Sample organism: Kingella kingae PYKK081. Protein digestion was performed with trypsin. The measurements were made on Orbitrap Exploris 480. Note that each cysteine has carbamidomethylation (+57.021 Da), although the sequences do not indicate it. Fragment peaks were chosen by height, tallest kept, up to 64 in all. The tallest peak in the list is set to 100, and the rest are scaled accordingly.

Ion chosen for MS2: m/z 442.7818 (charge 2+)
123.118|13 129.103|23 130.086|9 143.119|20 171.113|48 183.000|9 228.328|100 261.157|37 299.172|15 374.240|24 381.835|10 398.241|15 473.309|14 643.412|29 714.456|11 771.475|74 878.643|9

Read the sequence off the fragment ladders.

The precursor has m/z 442.7818 and charge 2+, which gives a neutral mass of 883.549 Da.

Beginning at water plus a proton (19.018), read the y ions from the C-terminus:
y2 261.157: +242.139 = tentatively E + L/I, or K + N, order unknown
y3 374.240: +113.083 = L/I
y4 473.309: +99.069 = V
y6 643.412: +170.103 = tentatively A + V, or G + L/I, order unknown
y7 714.456: +71.044 = A
y8 771.475: +57.019 = G
End of the y ladder to MH+: 113.08 = L/I

b series, reading in from the N-terminus, initial value a proton (1.007):
b2 171.113: +170.106 = tentatively A + V, or G + L/I, order unknown
b? 299.172: +128.059 = tentatively Q, or A + G, order unknown

Given the precursor mass, the b ion at 299.172 and the y ion at 643.412 break bonds that are 57.02 apart: G
Given the precursor mass, the b ion at 299.172 and the y ion at 473.309 break bonds that are 113.08 apart: L/I

Putting the steps together: LGAGLVL[242.139]. This is not a full sequence. I and L are not distinguished.

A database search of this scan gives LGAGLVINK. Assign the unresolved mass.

Gap 242.139 -> NK (242.138)
The peptide's calculated mass is 883.549 Da.

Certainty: 99%
Peak identities:
| m/z | ion |
|---|---|
| 129.103 | y1-H2O |
| 130.086 | y1-NH3 |
| 143.119 | a2 |
| 171.113 | b2 |
| 261.157 | y2 |
| 299.172 | b4 |
| 374.240 | y3 |
| 473.309 | y4 |
| 643.412 | y6 |
| 714.456 | y7 |
| 771.475 | y8 |